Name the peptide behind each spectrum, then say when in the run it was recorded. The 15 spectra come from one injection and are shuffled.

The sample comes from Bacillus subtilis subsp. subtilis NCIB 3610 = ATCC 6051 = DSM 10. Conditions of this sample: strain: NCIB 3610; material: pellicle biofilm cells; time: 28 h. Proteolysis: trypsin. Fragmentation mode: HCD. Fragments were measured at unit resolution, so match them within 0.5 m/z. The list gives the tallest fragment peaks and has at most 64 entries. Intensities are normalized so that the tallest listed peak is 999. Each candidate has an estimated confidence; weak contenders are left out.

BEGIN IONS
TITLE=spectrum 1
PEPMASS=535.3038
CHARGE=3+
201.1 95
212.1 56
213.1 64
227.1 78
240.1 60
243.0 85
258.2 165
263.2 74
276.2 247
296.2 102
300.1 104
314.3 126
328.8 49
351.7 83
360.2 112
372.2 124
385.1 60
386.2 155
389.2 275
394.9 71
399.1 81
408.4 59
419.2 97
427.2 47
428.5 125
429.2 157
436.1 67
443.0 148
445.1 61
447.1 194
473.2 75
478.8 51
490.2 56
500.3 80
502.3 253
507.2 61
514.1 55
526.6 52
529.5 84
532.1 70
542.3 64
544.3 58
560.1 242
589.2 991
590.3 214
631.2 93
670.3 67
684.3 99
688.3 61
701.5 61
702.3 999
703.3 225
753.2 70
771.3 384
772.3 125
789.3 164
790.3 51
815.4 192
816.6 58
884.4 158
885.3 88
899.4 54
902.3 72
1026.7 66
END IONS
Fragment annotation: {"y2": 276.2, "y3": 389.2, "y4": 502.3, "y5": 589.2, "y6": 702.3, "y6++": 351.7, "y7": 815.4, "y7++": 408.4, "b3": 300.1, "b4": 447.1, "b5": 560.1, "b6": 631.2, "b7": 688.3, "b8": 789.3, "b9": 902.3, "y2-H2O": 258.2, "y3-NH3": 372.2, "y6-H2O": 684.3, "b4-H2O": 429.2, "b7-H2O": 670.3, "b8-H2O": 771.3, "b8-H2O++": 386.2, "b9-H2O": 884.4, "a4": 419.2, "precursor-H2O+++": 529.5, "y5 isotope": 590.3, "y6 isotope": 703.3, "b8-H2O isotope": 772.3, "b8 isotope": 790.3, "y7 isotope": 816.6, "b9-H2O isotope": 885.3}
Proposed peptide: SPDFIAGTLLSLLEK
Probability: 0.99
Recorded at 73.2 min

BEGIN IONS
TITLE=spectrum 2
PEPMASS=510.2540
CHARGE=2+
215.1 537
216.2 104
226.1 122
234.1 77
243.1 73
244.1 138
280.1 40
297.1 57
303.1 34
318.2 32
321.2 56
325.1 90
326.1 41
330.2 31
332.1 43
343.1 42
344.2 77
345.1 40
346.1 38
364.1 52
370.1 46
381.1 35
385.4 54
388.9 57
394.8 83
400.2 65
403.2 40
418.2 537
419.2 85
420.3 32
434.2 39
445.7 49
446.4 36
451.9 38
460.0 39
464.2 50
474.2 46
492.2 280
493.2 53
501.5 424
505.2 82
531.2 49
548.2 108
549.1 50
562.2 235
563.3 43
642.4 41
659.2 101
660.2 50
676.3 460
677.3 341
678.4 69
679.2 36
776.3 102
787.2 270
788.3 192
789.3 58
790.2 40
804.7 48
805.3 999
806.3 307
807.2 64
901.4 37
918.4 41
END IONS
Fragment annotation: {"y2": 234.1, "y3": 321.2, "y4": 418.2, "y5": 505.2, "y6": 562.2, "y7": 676.3, "y8": 805.3, "y9": 918.4, "b2": 215.1, "b3": 344.2, "y3-H2O": 303.1, "y4-H2O": 400.2, "y5-H2O++": 244.1, "y7-NH3": 659.2, "y8-H2O": 787.2, "y9-NH3": 901.4, "precursor-H2O++": 501.5, "y4 isotope": 419.2, "y6 isotope": 563.3, "y7-NH3 isotope": 660.2, "y8 isotope": 806.3}
Proposed peptide: TLENGSPSSK
Probability: 0.99
Recorded at 16.4 min

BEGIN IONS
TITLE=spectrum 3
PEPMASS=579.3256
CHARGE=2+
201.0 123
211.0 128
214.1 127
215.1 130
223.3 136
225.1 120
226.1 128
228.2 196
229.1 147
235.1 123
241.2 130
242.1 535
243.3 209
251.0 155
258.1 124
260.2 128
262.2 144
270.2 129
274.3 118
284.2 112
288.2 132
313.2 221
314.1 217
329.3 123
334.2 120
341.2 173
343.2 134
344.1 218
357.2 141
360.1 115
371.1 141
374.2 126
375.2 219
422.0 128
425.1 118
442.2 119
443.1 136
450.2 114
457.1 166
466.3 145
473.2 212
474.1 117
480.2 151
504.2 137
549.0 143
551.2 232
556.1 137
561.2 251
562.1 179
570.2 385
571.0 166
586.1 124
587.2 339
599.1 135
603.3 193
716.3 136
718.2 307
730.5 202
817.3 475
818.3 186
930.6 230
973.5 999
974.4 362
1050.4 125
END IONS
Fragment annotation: {"y2": 262.2, "y3": 375.2, "y4": 504.2, "y5": 603.3, "y6": 718.2, "y7": 817.3, "y9": 973.5, "b3": 242.1, "b4": 341.2, "y3-H2O": 357.2, "a3": 214.1, "a4": 313.2, "precursor-H2O++": 570.2, "y7 isotope": 818.3, "y9 isotope": 974.4}
Proposed peptide: AIGVVDVEIDK
Probability: 0.99
Recorded at 39.8 min

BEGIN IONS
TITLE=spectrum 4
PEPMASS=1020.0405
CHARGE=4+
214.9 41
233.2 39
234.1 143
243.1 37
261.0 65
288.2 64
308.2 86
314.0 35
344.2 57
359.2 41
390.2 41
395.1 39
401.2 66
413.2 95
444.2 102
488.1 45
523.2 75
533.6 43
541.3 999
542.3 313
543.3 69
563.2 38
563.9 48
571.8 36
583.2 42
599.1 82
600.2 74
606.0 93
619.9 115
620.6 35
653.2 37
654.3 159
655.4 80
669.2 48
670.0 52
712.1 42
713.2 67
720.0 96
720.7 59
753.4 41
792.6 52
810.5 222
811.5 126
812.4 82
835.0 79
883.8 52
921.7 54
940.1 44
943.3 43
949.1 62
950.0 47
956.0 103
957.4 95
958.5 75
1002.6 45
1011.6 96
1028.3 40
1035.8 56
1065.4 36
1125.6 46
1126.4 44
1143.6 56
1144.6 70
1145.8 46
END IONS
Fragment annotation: {"y2": 234.1, "y4": 444.2, "y5": 541.3, "y6": 654.3, "y7": 753.4, "y8": 810.5, "y9": 957.4, "y11": 1143.6, "b11++": 619.9, "b13++": 720.0, "b3-H2O": 288.2, "y5 isotope": 542.3, "y6 isotope": 655.4, "y8 isotope": 811.5}
Proposed peptide: AAYPIHMINNIVTPSM(+15.99)AGHPSAIVFLTADAFGVLPPISK
Probability: 0.98
Recorded at 66.5 min

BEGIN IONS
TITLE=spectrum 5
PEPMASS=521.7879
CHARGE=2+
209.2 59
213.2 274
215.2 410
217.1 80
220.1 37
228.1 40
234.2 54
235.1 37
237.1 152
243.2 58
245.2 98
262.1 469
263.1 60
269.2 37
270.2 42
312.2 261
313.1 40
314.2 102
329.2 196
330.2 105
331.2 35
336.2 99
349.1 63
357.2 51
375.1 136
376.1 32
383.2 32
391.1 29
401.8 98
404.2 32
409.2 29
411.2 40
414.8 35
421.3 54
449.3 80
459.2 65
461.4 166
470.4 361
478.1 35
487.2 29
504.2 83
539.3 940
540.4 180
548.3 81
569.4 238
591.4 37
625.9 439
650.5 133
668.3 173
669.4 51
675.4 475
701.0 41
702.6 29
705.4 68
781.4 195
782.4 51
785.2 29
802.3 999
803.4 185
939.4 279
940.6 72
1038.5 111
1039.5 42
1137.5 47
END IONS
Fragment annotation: {"y3": 329.2, "y5": 539.3, "y5++": 270.2, "y6": 668.3, "y7": 781.4, "b2": 262.1, "b3": 375.1, "b4": 504.2, "y3-NH3": 312.2, "b2-NH3": 245.2, "b3-H2O": 357.2, "b4-NH3": 487.2, "a2": 234.2, "b3 isotope": 376.1, "y5 isotope": 540.4, "y6 isotope": 669.4, "y7 isotope": 782.4}
Proposed peptide: FNLEPIPGR
Probability: 0.98
Recorded at 39.1 min

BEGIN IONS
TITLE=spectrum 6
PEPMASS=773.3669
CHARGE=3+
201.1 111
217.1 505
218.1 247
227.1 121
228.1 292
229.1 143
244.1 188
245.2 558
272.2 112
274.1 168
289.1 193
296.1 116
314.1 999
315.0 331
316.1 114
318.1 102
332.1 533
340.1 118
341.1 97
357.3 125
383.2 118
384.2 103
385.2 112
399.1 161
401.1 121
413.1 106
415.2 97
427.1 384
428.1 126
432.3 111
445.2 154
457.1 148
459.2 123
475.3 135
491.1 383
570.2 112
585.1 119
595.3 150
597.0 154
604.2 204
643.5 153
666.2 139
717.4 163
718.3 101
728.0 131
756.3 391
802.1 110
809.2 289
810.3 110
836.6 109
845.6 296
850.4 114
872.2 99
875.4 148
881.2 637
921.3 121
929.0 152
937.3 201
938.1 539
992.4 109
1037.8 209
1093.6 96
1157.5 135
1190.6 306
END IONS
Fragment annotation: {"y3": 289.1, "y5": 491.1, "y6": 604.2, "y7": 717.4, "y9": 875.4, "y16++": 802.1, "y17++": 845.6, "y18++": 881.2, "y19++": 937.3, "y21++": 1037.8, "b2": 245.2, "b3": 332.1, "b4": 445.2, "y2-NH3": 201.1, "y3-NH3": 272.2, "b3-H2O": 314.1, "b4-H2O": 427.1, "a2": 217.1, "b4-H2O isotope": 428.1}
Proposed peptide: DESIIASMGHTDADSALLSDAAK
Probability: 0.99
Recorded at 45.7 min

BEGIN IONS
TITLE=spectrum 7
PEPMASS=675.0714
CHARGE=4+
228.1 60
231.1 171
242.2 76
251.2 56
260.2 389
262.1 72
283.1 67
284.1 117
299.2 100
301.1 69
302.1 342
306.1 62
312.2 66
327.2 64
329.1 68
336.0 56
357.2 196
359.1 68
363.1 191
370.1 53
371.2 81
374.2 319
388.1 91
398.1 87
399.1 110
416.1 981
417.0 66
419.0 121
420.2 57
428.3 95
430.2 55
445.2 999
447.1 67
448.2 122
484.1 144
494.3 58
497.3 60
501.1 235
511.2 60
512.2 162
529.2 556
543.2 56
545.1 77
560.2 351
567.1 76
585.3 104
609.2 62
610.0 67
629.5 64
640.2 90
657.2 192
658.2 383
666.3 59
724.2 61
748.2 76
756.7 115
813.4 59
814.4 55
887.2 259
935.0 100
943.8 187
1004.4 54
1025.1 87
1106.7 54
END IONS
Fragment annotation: {"y2": 262.1, "y4": 448.2, "y5": 585.3, "y8": 1004.4, "y12++": 756.7, "y13++": 813.4, "y14++": 887.2, "y15++": 943.8, "y16++": 1025.1, "y17++": 1106.7, "b4": 371.2}
Proposed peptide: AIEGDYYIFNHQEIQQYHSVDK
Probability: 0.99
Recorded at 38.2 min

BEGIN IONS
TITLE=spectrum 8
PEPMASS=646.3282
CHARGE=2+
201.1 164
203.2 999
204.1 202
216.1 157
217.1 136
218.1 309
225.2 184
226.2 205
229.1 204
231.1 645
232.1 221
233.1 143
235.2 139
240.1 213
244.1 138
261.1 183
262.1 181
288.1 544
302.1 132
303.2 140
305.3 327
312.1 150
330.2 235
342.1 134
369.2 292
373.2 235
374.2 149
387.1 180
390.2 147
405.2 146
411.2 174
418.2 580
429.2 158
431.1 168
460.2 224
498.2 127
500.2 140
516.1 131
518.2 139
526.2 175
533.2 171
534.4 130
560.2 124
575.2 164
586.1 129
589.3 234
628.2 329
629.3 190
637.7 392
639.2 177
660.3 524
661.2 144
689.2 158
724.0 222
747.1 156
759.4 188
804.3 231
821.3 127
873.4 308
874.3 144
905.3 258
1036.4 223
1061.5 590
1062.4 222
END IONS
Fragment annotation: {"y2": 288.1, "y4": 460.2, "y5": 589.3, "y6": 660.3, "y7": 759.4, "y8": 873.4, "y10": 1061.5, "b2": 231.1, "b5": 533.2, "b5-NH3": 516.1, "a2": 203.2, "precursor-H2O++": 637.7, "y6 isotope": 661.2, "y8 isotope": 874.3, "y10 isotope": 1062.4}
Proposed peptide: MVGMNVAEATLR
Probability: 0.99
Recorded at 40.4 min

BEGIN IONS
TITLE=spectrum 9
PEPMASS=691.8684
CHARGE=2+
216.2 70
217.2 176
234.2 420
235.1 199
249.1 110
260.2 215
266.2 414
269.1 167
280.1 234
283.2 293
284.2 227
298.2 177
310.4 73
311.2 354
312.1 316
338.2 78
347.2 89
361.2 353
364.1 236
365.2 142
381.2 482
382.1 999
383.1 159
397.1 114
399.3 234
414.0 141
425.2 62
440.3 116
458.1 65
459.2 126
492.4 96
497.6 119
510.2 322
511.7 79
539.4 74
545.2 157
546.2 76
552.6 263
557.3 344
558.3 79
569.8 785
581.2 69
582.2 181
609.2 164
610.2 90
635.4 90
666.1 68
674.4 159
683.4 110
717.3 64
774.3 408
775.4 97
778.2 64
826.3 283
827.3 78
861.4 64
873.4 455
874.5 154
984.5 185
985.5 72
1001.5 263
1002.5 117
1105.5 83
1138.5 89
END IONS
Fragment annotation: {"y2": 260.2, "y3": 361.2, "y5": 557.3, "y6": 717.3, "y7": 774.3, "y8": 873.4, "y9": 1001.5, "y10": 1138.5, "y10++": 569.8, "y11++": 635.4, "b3": 382.1, "b4": 510.2, "b5": 609.2, "b6": 666.1, "b7": 826.3, "b9++": 511.7, "y5-H2O": 539.4, "y9-NH3": 984.5, "b3-H2O": 364.1, "b10-H2O": 1105.5, "a2": 217.2, "a5": 581.2, "b3 isotope": 383.1, "y5 isotope": 558.3, "y7 isotope": 775.4, "b7 isotope": 827.3, "y8 isotope": 874.5, "y9-NH3 isotope": 985.5, "y9 isotope": 1002.5}
Proposed peptide: LMHQVGC(+57.02)PVTIK
Probability: 0.99
Recorded at 28.9 min

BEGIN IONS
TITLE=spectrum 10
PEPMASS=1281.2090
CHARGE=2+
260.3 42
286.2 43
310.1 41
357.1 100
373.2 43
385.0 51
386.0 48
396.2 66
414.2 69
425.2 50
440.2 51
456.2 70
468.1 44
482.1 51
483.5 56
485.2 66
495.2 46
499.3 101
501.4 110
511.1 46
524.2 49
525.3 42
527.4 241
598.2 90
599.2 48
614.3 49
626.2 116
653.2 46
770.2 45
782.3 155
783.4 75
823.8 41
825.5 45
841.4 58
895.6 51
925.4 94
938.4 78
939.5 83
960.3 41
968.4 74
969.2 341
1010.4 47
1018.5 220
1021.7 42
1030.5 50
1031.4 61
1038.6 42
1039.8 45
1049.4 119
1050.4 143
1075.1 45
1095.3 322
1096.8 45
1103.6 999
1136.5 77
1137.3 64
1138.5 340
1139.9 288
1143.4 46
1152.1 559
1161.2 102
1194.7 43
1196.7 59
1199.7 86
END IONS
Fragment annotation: {"y3": 373.2, "y4": 501.4, "y5": 614.3, "y7": 782.3, "y8": 938.4, "y10": 1138.5, "y15++": 825.5, "y18++": 925.4, "y20++": 1018.5, "y22++": 1103.6, "b4": 357.1, "b5": 414.2, "b6": 527.4, "b7": 626.2, "b9": 770.2, "b10": 841.4, "b12": 1049.4, "b13": 1136.5, "b23++": 1095.3, "b5-H2O": 396.2, "b12-H2O": 1031.4, "a6": 499.3, "a7": 598.2, "y7 isotope": 783.4, "b13 isotope": 1137.3}
Proposed peptide: GLADGLVSGAAHSTADTVRPALQIIK
Probability: 0.99
Recorded at 49.2 min

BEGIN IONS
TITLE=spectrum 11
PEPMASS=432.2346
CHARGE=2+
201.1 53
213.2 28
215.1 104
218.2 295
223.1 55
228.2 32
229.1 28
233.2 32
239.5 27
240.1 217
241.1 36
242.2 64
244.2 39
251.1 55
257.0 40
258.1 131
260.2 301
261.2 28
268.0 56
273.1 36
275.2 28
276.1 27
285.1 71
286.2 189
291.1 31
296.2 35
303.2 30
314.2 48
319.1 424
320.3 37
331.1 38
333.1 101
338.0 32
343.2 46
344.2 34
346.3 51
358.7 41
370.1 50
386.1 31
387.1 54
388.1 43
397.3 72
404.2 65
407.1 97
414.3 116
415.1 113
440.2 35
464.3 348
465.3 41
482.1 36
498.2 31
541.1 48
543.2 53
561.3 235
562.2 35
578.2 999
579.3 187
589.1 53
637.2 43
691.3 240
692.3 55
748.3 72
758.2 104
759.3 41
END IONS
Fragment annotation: {"y2": 260.2, "y3": 407.1, "y4": 464.3, "y5": 578.2, "y6": 691.3, "y7": 748.3, "b3": 286.2, "y2-H2O": 242.2, "y5-NH3": 561.3, "b3-H2O": 268.0, "a3": 258.1, "y4 isotope": 465.3, "y5-NH3 isotope": 562.2, "y5 isotope": 579.3, "y6 isotope": 692.3}
Proposed peptide: DGLNGFIK
Probability: 0.99
Recorded at 37.2 min

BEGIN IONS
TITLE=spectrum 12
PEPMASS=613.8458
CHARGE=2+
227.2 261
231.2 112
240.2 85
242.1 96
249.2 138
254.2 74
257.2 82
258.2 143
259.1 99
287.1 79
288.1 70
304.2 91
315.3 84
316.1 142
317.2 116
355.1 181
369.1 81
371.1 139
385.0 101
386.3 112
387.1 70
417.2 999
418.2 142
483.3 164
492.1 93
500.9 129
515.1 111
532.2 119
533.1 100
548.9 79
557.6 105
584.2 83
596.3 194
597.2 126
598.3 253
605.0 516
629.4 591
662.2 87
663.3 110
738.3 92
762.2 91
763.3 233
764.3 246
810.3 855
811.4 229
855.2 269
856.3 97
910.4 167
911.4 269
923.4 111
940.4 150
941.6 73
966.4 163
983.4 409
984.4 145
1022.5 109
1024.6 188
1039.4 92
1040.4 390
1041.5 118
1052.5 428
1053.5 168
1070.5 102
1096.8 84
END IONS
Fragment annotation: {"y2": 304.2, "y3": 417.2, "y4": 532.2, "y5": 629.4, "y5++": 315.3, "y8++": 500.9, "b2": 227.2, "b3": 355.1, "b5": 598.3, "b7": 810.3, "b8": 923.4, "b9": 1052.5, "y2-NH3": 287.1, "y8-NH3": 983.4, "precursor-H2O++": 605.0, "y3 isotope": 418.2, "b7 isotope": 811.4, "y8-NH3 isotope": 984.4, "b9 isotope": 1053.5}
Proposed peptide: LIQSRPDIER
Probability: 0.99
Recorded at 22.8 min

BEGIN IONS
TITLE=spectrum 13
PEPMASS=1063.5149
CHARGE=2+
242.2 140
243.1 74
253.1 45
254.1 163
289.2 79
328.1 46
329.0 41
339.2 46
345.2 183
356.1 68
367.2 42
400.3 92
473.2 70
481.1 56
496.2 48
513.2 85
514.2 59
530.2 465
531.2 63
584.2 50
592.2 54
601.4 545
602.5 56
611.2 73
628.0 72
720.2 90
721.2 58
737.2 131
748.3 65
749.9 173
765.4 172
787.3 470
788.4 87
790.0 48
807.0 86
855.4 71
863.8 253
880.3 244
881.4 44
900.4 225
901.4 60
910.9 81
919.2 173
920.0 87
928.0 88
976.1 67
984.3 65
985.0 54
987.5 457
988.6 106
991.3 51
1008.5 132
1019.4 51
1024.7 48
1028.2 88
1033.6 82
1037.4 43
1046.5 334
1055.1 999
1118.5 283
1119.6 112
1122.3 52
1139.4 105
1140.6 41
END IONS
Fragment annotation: {"y3": 345.2, "y4": 473.2, "y5": 530.2, "y6": 601.4, "y7": 787.3, "y8": 900.4, "y9": 987.5, "y10": 1118.5, "y13++": 749.9, "y14++": 807.0, "y15++": 863.8, "y16++": 928.0, "y18++": 1028.2, "b4": 400.3, "b5": 514.2, "b7": 765.4, "b8": 880.3, "b9": 1008.5, "b10": 1139.4, "y3-NH3": 328.1, "y5-NH3": 513.2, "y6-NH3": 584.2, "b3-H2O": 254.1, "b5-H2O": 496.2, "b6-NH3": 611.2, "b7-NH3": 748.3, "b9-NH3": 991.3, "y5 isotope": 531.2, "y6 isotope": 602.5, "y7 isotope": 788.4, "b8 isotope": 881.4, "y8 isotope": 901.4, "y9 isotope": 988.6, "y10 isotope": 1119.6, "b10 isotope": 1140.6}
Proposed peptide: ASLQNNHDQMSLWAGQGIR
Probability: 0.99
Recorded at 38.4 min

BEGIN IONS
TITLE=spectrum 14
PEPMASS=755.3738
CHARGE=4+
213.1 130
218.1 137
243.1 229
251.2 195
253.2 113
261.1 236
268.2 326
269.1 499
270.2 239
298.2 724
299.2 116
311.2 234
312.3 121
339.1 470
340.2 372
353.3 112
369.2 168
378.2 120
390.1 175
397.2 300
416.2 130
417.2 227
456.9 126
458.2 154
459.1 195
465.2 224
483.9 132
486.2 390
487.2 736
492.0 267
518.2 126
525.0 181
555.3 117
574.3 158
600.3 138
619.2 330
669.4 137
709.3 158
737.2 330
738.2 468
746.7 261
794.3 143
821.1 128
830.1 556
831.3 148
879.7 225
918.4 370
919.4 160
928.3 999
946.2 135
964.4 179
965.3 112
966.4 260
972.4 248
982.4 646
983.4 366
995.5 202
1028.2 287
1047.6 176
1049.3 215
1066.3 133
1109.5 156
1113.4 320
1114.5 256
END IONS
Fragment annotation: {"y2": 218.1, "y3": 378.2, "y4": 465.2, "y8++": 458.2, "y9": 972.4, "y10": 1109.5, "y12++": 669.4, "y13++": 738.2, "y14++": 794.3, "y15++": 830.1, "y16++": 879.7, "y17++": 928.3, "y17+++": 619.2, "y19++": 1028.2, "b5": 574.3, "b6": 737.2, "b8": 964.4, "b9-H2O": 1047.6, "a6": 709.3, "b8 isotope": 965.3}
Proposed peptide: ALMEEYKVTVPVAIHLDHGSSFESC(+57.02)AK
Probability: 0.99
Recorded at 44.5 min

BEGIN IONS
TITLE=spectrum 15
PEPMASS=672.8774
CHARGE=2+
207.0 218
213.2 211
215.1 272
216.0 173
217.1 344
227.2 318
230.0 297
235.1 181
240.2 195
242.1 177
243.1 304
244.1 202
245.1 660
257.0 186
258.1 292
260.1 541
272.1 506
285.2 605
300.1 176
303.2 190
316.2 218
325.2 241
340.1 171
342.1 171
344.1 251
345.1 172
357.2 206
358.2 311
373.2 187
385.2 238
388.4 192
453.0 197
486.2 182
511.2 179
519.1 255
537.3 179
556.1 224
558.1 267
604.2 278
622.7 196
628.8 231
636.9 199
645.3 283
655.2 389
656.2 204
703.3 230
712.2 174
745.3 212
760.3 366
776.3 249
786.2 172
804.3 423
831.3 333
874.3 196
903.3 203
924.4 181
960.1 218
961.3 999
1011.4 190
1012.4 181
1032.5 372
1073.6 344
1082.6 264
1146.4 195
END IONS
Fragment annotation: {"y2": 260.1, "y6": 604.2, "y7": 703.3, "y8": 760.3, "y9": 831.3, "y11": 1073.6, "y11++": 537.3, "b3": 272.1, "b4": 385.2, "y2-H2O": 242.1, "a4": 357.2, "a5": 486.2}
Proposed peptide: TAVIEAGVSEGALK
Probability: 0.90
Recorded at 34.3 min